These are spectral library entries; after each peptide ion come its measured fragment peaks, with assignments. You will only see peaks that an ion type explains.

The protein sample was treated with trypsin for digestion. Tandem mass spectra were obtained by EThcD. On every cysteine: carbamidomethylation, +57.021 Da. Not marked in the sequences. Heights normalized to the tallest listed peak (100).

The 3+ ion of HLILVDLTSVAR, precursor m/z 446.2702
moz: 155.092; rel: 5; annotation: c1,
moz: 175.118; rel: 8; annotation: y1,
moz: 216.632; rel: 3; annotation: y4++,
moz: 229.118; rel: 2; annotation: internal DL,
moz: 230.137; rel: 20; annotation: z2,
moz: 246.155; rel: 10; annotation: y2,
moz: 251.150; rel: 4; annotation: b2,
moz: 267.155; rel: 18; annotation: y5++,
moz: 268.176; rel: 5; annotation: c2,
moz: 288.697; rel: 4; annotation: b5++,
moz: 323.697; rel: 12; annotation: y6++,
moz: 329.205; rel: 2; annotation: z3,
moz: 345.224; rel: 20; annotation: y3,
moz: 346.210; rel: 9; annotation: b6++,
moz: 381.210; rel: 7; annotation: y7++,
moz: 381.260; rel: 8; annotation: c3,
moz: 402.752; rel: 30; annotation: b7++,
moz: 416.237; rel: 63; annotation: z4,
moz: 432.256; rel: 79; annotation: y4,
moz: 440.266; rel: 94; annotation: precursor-H2O+++,
moz: 444.270; rel: 10; annotation: b8-H2O++,
moz: 453.276; rel: 50; annotation: b8++,
moz: 477.317; rel: 11; annotation: b4,
moz: 487.786; rel: 17; annotation: b9-H2O++,
moz: 494.344; rel: 4; annotation: c4,
moz: 517.285; rel: 16; annotation: z5,
moz: 533.303; rel: 68; annotation: y5,
moz: 537.320; rel: 5; annotation: b10-H2O++,
moz: 576.386; rel: 12; annotation: b5,
moz: 593.412; rel: 8; annotation: c5,
moz: 630.368; rel: 13; annotation: z6,
moz: 691.412; rel: 55; annotation: b6,
moz: 708.439; rel: 17; annotation: c6,
moz: 745.397; rel: 4; annotation: z7,
moz: 761.413; rel: 17; annotation: y7,
moz: 804.495; rel: 23; annotation: b7,
moz: 821.523; rel: 23; annotation: c7,
moz: 905.540; rel: 2; annotation: b8,
moz: 922.570; rel: 100; annotation: c8,
moz: 957.547; rel: 9; annotation: z9,
moz: 1070.630; rel: 7; annotation: z10,
moz: 1108.670; rel: 17; annotation: c10,
moz: 1179.707; rel: 78; annotation: c11,
moz: 1183.715; rel: 20; annotation: z11
Est. probability: 99%

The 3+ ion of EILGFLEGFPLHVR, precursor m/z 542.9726
moz: 215.139; rel: 12; annotation: a2,
moz: 243.134; rel: 17; annotation: b2,
moz: 274.187; rel: 8; annotation: y2,
moz: 311.195; rel: 7; annotation: y5++,
moz: 338.207; rel: 25; annotation: b3-H2O,
moz: 356.218; rel: 10; annotation: b3,
moz: 395.228; rel: 32; annotation: z3,
moz: 411.246; rel: 6; annotation: y3,
moz: 413.239; rel: 9; annotation: b4,
moz: 430.265; rel: 20; annotation: c4,
moz: 462.263; rel: 29; annotation: y12+++,
moz: 462.597; rel: 38; annotation: y12+++ iso1,
moz: 477.761; rel: 18; annotation: y8++,
moz: 534.303; rel: 65; annotation: y9++,
moz: 536.968; rel: 82; annotation: precursor-H2O+++,
moz: 537.302; rel: 100; annotation: precursor-H2O+++ iso1,
moz: 577.333; rel: 21; annotation: c5,
moz: 607.837; rel: 15; annotation: y10++,
moz: 608.339; rel: 18; annotation: y10++ iso1,
moz: 628.341; rel: 7; annotation: z11++,
moz: 636.348; rel: 85; annotation: y11++,
moz: 655.380; rel: 9; annotation: b6-H2O,
moz: 684.880; rel: 14; annotation: z12++,
moz: 685.382; rel: 15; annotation: z12++ iso1,
moz: 690.418; rel: 35; annotation: c6,
moz: 692.890; rel: 32; annotation: y12++,
moz: 741.422; rel: 7; annotation: z13++,
moz: 752.432; rel: 44; annotation: z6,
moz: 819.460; rel: 30; annotation: c7,
moz: 876.480; rel: 37; annotation: c8,
moz: 938.496; rel: 39; annotation: z8,
moz: 1051.580; rel: 17; annotation: z9,
moz: 1198.647; rel: 28; annotation: z10,
moz: 1199.652; rel: 31; annotation: z10+H,
moz: 1214.663; rel: 10; annotation: y10,
moz: 1233.685; rel: 24; annotation: c11,
moz: 1255.668; rel: 6; annotation: z11,
moz: 1256.677; rel: 13; annotation: z11+H,
moz: 1369.766; rel: 6; annotation: z12+H,
moz: 1370.748; rel: 19; annotation: c12,
moz: 1469.811; rel: 21; annotation: c13
Est. probability: 99%

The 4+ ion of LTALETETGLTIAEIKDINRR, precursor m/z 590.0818
moz: 215.138; rel: 13; annotation: b2,
moz: 232.165; rel: 6; annotation: c2,
moz: 271.668; rel: 7; annotation: z4++,
moz: 303.202; rel: 11; annotation: c3,
moz: 315.201; rel: 14; annotation: z2,
moz: 329.181; rel: 23; annotation: z5++,
moz: 416.286; rel: 13; annotation: c4,
moz: 449.770; rel: 18; annotation: z7++,
moz: 514.291; rel: 42; annotation: z8++,
moz: 545.329; rel: 8; annotation: c5,
moz: 549.810; rel: 52; annotation: z9++,
moz: 585.580; rel: 13; annotation: precursor-H2O++++,
moz: 585.829; rel: 22; annotation: precursor-NH3++++,
moz: 586.081; rel: 16; annotation: precursor-NH3++++ iso1,
moz: 646.377; rel: 9; annotation: c6,
moz: 656.876; rel: 14; annotation: z11++,
moz: 664.885; rel: 23; annotation: y11++,
moz: 709.723; rel: 9; annotation: z19+++,
moz: 710.055; rel: 14; annotation: z19+++ iso1,
moz: 713.418; rel: 34; annotation: z12++,
moz: 715.061; rel: 33; annotation: y19+++,
moz: 743.404; rel: 9; annotation: z20+++,
moz: 749.940; rel: 6; annotation: y13++,
moz: 792.453; rel: 23; annotation: z14++,
moz: 800.462; rel: 27; annotation: y14++,
moz: 851.484; rel: 25; annotation: c16++,
moz: 856.975; rel: 12; annotation: z15++,
moz: 907.498; rel: 16; annotation: z16++,
moz: 915.507; rel: 14; annotation: y16++,
moz: 933.488; rel: 32; annotation: c9,
moz: 965.540; rel: 13; annotation: c18++,
moz: 966.040; rel: 22; annotation: c18++ iso1,
moz: 972.018; rel: 25; annotation: z17++,
moz: 1022.561; rel: 31; annotation: c19++,
moz: 1028.561; rel: 29; annotation: z18++,
moz: 1036.569; rel: 16; annotation: y18++,
moz: 1046.570; rel: 12; annotation: c10,
moz: 1064.080; rel: 18; annotation: z19++,
moz: 1064.580; rel: 26; annotation: z19++ iso1,
moz: 1100.611; rel: 67; annotation: c20++,
moz: 1101.113; rel: 100; annotation: c20++ iso1,
moz: 1260.703; rel: 31; annotation: c12,
moz: 1331.739; rel: 27; annotation: c13,
moz: 1460.784; rel: 13; annotation: c14,
moz: 1701.959; rel: 21; annotation: c16,
moz: 1816.979; rel: 7; annotation: c17
Est. probability: 99%